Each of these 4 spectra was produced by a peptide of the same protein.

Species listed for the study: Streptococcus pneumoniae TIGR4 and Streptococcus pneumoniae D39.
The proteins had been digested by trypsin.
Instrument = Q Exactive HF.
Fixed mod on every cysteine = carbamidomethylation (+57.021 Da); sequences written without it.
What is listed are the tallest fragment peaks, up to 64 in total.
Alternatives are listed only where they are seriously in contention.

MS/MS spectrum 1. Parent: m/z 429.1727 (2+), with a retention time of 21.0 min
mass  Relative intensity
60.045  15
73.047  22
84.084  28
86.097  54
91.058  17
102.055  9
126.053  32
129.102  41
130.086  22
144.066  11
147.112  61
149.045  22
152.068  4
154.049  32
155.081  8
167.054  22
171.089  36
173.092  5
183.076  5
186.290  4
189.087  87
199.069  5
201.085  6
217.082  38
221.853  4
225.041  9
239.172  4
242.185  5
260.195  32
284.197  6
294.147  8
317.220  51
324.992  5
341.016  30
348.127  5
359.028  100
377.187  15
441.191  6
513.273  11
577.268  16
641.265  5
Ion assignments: a1+ at 60.05; E immonium at 102.06; y1-H2O+ at 129.10; y1-NH3+ at 130.09; y1+ at 147.11; a2+ at 189.09; b2-H2O+ at 199.07; b2+ at 217.08; y2+ at 294.15; y3-CH4SO+ at 377.19; y3+ at 441.19; y5-CH4SO+ at 577.27; y5+ at 641.27
Candidates, best first:
1. SEAEM(ox)M(ox)K (prob. 0.98)

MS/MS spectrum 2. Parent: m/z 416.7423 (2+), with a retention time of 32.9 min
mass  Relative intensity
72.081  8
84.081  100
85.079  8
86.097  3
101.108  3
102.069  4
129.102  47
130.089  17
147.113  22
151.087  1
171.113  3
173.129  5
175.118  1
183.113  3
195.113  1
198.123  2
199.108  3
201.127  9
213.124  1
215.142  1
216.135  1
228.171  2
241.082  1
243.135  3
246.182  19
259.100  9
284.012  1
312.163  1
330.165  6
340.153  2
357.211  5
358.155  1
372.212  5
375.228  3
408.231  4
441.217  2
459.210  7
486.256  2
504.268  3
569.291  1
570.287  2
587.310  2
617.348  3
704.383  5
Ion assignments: V immonium at 72.08; K-NH3 immonium at 84.08; L/I immonium at 86.10; a1+ at 101.11; y1-H2O+ at 129.10; y1-NH3+ at 130.09; y1+ at 147.11; b2-H2O+ at 198.12; b2-NH3+ at 199.11; b2+ at 216.14; y2-H2O+ at 228.17; y2+ at 246.18; int. SLE at 330.17; y3-H2O+ at 357.21; y3+ at 375.23; precursor-NH3++ at 408.23; int. SLEE at 459.21; y4-H2O+ at 486.26; y4+ at 504.27; b5-H2O+ at 569.29; b5+ at 587.31; y5+ at 617.35; y6+ at 704.38
Candidates, best first:
1. KSLEEVK (prob. 0.99)

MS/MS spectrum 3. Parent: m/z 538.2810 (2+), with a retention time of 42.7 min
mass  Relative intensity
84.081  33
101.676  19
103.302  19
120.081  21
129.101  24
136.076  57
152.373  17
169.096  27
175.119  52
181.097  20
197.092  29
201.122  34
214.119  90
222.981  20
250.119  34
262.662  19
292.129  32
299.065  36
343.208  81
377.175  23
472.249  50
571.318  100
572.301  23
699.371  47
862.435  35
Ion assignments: Y immonium at 136.08; int. PA at 169.10; y1+ at 175.12; b2-NH3+ at 197.09; b2+ at 214.12; int. YQ at 292.13; y3+ at 343.21; b3+ at 377.18; y4+ at 472.25; y5+ at 571.32; y6+ at 699.37; y7+ at 862.44
Candidates, best first:
1. VNYQVEPAR (prob. 0.99)

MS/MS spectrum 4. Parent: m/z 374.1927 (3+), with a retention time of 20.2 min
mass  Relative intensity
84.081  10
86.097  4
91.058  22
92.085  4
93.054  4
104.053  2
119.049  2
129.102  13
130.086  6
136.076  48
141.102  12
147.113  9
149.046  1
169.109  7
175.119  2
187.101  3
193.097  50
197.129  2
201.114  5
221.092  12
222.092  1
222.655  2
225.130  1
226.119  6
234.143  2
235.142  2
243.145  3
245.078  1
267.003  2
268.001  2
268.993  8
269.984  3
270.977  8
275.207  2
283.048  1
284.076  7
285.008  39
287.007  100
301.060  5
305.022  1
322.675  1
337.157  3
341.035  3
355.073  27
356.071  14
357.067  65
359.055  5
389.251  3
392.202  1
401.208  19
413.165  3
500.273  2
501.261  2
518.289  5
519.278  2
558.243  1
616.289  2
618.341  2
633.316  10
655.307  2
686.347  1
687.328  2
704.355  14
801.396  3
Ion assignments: K-NH3 immonium at 84.08; y1-H2O+ at 129.10; y1-NH3+ at 130.09; Y immonium at 136.08; y1+ at 147.11; a2+ at 193.10; b2+ at 221.09; y2+ at 275.21; y3+ at 389.25; y7-H2O++ at 392.20; y7++ at 401.21; int. PADE at 413.17; y4-H2O+ at 500.27; y4-NH3+ at 501.26; y4+ at 518.29; y5-NH3+ at 616.29; y5+ at 633.32; int. PADENK at 655.31; y6-H2O+ at 686.35; y6-NH3+ at 687.33; y6+ at 704.36; y7+ at 801.40
Candidates, best first:
1. GYVPADENKK (prob. 0.99)

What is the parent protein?
DNA-directed RNA polymerase subunit alpha (rpoA, Q04ML1, Streptococcus pneumoniae).

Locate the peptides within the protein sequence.
GYVPADENKK (145-154), VNYQVEPAR (174-182), SEAEMMK (279-285), KSLEEVK (292-298).

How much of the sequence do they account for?
Covered residues: 33/311 (11%).